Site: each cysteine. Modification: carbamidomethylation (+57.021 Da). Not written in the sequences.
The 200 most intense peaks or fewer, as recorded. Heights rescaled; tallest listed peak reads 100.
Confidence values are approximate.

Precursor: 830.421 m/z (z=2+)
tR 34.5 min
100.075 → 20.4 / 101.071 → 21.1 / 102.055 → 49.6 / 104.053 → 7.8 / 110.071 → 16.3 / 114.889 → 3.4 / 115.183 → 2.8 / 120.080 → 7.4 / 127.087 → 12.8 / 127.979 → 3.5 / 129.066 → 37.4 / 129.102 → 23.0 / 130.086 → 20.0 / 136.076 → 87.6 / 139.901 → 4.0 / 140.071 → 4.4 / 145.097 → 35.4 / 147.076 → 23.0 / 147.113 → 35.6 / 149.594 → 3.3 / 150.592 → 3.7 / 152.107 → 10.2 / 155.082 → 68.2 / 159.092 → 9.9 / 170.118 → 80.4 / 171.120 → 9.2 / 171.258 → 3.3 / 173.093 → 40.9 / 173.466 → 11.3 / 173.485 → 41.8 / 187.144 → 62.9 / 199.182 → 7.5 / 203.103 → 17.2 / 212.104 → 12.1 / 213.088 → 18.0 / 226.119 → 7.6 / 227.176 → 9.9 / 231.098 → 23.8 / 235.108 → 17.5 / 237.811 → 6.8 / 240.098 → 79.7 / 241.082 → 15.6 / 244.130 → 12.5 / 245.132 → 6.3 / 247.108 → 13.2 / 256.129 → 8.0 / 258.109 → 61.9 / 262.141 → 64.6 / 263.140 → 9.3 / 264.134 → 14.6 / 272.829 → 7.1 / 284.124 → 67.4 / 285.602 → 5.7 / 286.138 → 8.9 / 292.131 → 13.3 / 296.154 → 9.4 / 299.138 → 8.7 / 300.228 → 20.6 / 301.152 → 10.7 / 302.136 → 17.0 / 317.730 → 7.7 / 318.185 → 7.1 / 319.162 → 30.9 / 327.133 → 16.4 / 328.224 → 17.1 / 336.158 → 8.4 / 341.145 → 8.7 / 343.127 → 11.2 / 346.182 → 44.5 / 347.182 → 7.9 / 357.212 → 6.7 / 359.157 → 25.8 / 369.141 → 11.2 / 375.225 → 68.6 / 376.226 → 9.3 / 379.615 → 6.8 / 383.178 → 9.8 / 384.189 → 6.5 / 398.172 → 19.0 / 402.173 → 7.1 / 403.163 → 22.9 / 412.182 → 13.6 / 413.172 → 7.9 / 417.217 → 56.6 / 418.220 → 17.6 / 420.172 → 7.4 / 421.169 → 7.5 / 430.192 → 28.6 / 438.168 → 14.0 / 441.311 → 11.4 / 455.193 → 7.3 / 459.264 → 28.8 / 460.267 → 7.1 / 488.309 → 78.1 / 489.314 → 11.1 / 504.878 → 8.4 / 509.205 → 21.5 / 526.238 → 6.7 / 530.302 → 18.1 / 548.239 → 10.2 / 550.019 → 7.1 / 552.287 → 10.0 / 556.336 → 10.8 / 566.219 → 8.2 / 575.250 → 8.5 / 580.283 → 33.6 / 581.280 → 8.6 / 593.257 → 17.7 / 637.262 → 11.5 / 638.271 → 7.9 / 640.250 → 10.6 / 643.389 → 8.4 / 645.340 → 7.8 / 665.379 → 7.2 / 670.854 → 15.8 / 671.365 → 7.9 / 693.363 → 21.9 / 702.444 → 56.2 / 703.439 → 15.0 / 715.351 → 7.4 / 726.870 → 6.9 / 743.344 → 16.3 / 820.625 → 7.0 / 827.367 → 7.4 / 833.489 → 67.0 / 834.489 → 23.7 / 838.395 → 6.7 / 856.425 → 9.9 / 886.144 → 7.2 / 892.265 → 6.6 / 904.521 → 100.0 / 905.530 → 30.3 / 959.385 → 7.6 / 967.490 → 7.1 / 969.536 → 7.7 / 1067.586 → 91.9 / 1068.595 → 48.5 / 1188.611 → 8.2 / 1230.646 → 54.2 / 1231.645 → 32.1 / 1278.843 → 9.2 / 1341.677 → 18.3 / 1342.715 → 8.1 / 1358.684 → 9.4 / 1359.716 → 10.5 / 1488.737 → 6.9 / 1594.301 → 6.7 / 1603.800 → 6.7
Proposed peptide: ATEQYYAMK[+86.0368]ILDK (very likely, 90%)
Chemical formula: C75H118N16O24S | Monoisotopic mass: 1658.8226 Da | Share of listed intensity explained: 67% | Bond coverage: 11 of 12 | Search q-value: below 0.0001 | Protein: cAMP-dependent protein kinase catalytic subunit beta (Prkacb, P68181) | Residues: 65-77 | Precursor neutral mass: 1658.827 Da | Residues the ladder does not order: A1-T2
What each peak is: 101.071 is imm Q, 102.055 is imm E, 104.053 is imm M, 129.102 is y_1-H2O, 130.086 is y_1-NH3, 136.076 is imm Y, 145.097 is a_2, 147.113 is y_1, 155.082 is b_2-H2O, 173.093 is b_2, 199.182 is internal-IL-CO, 203.103 is internal-TE-CO, 213.088 is internal-TE-H2O, 227.176 is internal-IL, 231.098 is internal-TE, 235.108 is internal-YA, 240.098 is internal-EQ-H2O, 244.130 is y_2-H2O, 258.109 is internal-EQ, 262.141 is y_2, 264.134 is internal-QY-CO, 284.124 is b_3-H2O, 292.131 is internal-QY, 299.138 is internal-YY-CO, 300.228 is internal-K[+86.0368]I-CO, 302.136 is b_3, 318.185 is internal-MK[+86.0368]-CO, 327.133 is internal-YY, 328.224 is internal-K[+86.0368]I, 341.145 is internal-TEQ-H2O, 346.182 is internal-MK[+86.0368], 357.212 is y_3-H2O, 359.157 is internal-TEQ, 375.225 is y_3, 376.226 is y_3 M+1, 398.172 is internal-YYA, 412.182 is b_4-H2O, 413.172 is b_4-NH3, 417.217 is internal-AMK[+86.0368], 418.220 is internal-AMK[+86.0368] M+1, 430.192 is b_4, 441.311 is internal-K[+86.0368]IL, 455.193 is internal-QYY, 459.264 is internal-MK[+86.0368]I, 460.267 is internal-MK[+86.0368]I M+1, 488.309 is y_4, 489.314 is y_4 M+1, 530.302 is internal-AMK[+86.0368]I, 556.336 is internal-K[+86.0368]ILD, 575.250 is b_5-H2O, 580.283 is internal-YAMK[+86.0368], 593.257 is b_5, 670.854 is y_10-H2O^2, 702.444 is y_5, 827.367 is b_7, 833.489 is y_6, 834.489 is y_6 M+1, 904.521 is y_7, 905.530 is y_7 M+1, 1067.586 is y_8, 1068.595 is y_8 M+1, 1230.646 is y_9, 1231.645 is y_9 M+1, 1341.677 is y_10-NH3

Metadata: The specimen is from Mus musculus. Digestion enzyme: trypsin. Instrument: Q Exactive Plus (fragmentation by HCD).